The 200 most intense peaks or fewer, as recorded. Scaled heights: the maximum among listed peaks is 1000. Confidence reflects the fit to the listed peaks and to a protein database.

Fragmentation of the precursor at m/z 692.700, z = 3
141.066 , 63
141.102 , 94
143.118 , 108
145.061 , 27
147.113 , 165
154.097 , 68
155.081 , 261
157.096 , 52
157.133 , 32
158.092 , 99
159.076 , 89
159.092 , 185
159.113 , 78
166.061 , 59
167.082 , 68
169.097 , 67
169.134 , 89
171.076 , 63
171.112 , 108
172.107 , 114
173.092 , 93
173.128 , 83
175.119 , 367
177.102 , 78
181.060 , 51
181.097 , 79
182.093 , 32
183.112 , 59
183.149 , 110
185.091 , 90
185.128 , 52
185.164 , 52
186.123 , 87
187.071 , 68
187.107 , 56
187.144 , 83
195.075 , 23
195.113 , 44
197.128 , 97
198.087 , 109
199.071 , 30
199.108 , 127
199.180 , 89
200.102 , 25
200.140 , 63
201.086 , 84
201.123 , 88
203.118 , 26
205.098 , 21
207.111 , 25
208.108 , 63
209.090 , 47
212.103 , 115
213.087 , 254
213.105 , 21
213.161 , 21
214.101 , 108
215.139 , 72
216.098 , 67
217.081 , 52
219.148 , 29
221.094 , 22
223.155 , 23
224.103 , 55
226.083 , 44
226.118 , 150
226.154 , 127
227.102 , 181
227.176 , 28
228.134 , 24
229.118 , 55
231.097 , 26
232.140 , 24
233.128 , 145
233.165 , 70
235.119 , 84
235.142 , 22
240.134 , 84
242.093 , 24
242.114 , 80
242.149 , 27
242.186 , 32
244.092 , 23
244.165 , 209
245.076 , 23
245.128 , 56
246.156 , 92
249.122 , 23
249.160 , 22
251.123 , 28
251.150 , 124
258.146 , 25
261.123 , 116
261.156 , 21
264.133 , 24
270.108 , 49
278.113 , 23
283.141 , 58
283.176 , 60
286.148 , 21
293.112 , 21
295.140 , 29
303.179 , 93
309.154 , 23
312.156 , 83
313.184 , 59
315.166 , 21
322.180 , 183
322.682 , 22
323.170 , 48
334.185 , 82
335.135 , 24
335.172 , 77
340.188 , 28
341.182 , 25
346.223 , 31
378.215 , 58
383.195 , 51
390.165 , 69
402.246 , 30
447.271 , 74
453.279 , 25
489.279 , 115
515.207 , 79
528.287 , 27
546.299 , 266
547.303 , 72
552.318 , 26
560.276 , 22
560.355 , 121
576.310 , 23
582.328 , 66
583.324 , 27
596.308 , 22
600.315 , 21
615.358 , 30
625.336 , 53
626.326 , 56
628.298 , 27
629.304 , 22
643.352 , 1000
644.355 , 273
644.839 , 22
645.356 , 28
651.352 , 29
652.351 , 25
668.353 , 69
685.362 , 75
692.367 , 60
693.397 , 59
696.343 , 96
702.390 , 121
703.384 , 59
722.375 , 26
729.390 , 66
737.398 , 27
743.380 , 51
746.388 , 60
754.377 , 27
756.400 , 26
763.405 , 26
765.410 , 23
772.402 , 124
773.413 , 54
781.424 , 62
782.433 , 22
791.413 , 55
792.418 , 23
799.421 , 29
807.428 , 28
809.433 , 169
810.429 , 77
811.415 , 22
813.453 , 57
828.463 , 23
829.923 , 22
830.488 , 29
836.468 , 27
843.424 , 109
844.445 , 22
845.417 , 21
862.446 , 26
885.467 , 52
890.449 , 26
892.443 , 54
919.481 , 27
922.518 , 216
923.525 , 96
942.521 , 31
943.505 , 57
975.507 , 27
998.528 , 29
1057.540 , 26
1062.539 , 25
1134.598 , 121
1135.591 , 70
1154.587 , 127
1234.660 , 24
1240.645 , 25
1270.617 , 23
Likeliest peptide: ASGFPVHLLPDVAEPGSVAGR (confidence 99%)
Calculated monoisotopic mass: 2075.0800 Da; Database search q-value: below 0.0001; Protein match: Sedoheptulokinase (SHPK, F6YCD0); Position in protein: 219-239; Measured neutral mass: 2075.078 Da; Residues whose order the peaks leave open: A1-S2, F4-H7
Matched peaks: b2-H2O = 141.066; y1-NH3 = 158.092; b2 = 159.076; y1 = 175.119; b3-H2O = 198.087; b3 = 216.098; internal PGS-H2O = 224.103; internal VAG = 228.134; y2 = 232.140; internal SVA-H2O = 240.134; internal PGS = 242.114; internal SVA = 258.146; y3-NH3 = 286.148; y3 = 303.179; internal PDV = 312.156; internal GSVA = 315.166; y7 2+ = 322.180; y7 2+ M+1 = 322.682; internal PVH = 334.185; internal PGSV = 341.182; internal PDVA = 383.195; y4 = 402.246; internal PVHL = 447.271; y5 = 489.279; y6-H2O = 528.287; y6 = 546.299; y6 M+1 = 547.303; internal PVHLL = 560.355; y7-H2O = 625.336; y7-NH3 = 626.326; y7 = 643.352; y7 M+1 = 644.355; y7 M+2 = 645.356; a7 = 668.353; b7 = 696.343; y8-H2O = 754.377; y8 = 772.402; b8-H2O = 791.413; b8-H2O M+1 = 792.418; b8 = 809.433; b8 M+1 = 810.429; y9 = 843.424; b9 = 922.518; b9 M+1 = 923.525; y11 = 1057.540; b11 = 1134.598; y12 = 1154.587

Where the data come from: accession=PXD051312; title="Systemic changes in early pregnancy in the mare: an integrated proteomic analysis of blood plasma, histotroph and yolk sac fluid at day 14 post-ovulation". The sample under study is from Equus caballus. Digestion of the proteins employed trypsin. Dissociation method: HCD.